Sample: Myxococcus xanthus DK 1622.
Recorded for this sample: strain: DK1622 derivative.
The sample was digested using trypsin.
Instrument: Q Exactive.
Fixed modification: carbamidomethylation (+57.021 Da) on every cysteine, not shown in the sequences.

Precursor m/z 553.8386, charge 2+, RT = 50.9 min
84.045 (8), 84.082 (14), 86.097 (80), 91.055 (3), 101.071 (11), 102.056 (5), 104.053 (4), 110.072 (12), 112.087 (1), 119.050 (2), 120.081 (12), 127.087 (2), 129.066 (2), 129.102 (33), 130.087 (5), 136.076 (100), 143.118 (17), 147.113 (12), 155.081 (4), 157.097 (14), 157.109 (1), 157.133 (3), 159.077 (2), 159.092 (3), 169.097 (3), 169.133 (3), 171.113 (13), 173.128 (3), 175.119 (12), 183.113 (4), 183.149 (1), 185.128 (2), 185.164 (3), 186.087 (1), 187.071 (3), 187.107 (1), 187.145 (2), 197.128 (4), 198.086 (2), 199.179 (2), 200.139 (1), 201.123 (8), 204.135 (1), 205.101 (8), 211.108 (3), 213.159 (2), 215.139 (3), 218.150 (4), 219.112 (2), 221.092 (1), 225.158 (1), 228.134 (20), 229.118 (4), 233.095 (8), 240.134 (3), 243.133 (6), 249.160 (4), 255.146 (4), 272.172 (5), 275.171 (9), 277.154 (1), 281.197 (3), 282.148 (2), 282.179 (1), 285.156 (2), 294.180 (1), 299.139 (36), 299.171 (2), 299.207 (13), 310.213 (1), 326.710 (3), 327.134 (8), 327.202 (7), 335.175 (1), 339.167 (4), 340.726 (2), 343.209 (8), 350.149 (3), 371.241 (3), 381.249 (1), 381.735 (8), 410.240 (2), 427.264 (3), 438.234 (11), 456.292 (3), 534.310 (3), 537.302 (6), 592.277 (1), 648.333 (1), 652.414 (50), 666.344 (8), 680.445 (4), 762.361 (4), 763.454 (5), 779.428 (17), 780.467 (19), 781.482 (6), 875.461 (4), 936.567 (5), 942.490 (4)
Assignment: GLGVQPVLAPR
Confidence: 99%
Molecular formula: C50H87N15O13 | Matched intensity: 38% | Cleavages seen: 8 of 10 | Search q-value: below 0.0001 | Protein's organism: Myxococcus xanthus | Measured neutral mass: 1105.663 Da | Order taken from the database: G1-L2, P6-V7
Peaks accounted for:
immonium Q-NH3	84.045
immonium L/I	86.097
immonium Q	101.071
immonium R-NH3	112.087
a2+	143.118
y1-H2O+	157.109
b2+	171.113
y1+	175.119
a3+	200.139
b3+	228.134
y2-NH3+	255.146
y2+	272.172
LAP internal	282.179
GVQ internal	285.156
a4+	299.207
PVL internal	310.213
y6++	326.710
b4+	327.202
y3+	343.209
PVLA internal	381.249
b5-NH3+	438.234
y4+	456.292
y6+	652.414
y7+	780.467
y9+	936.567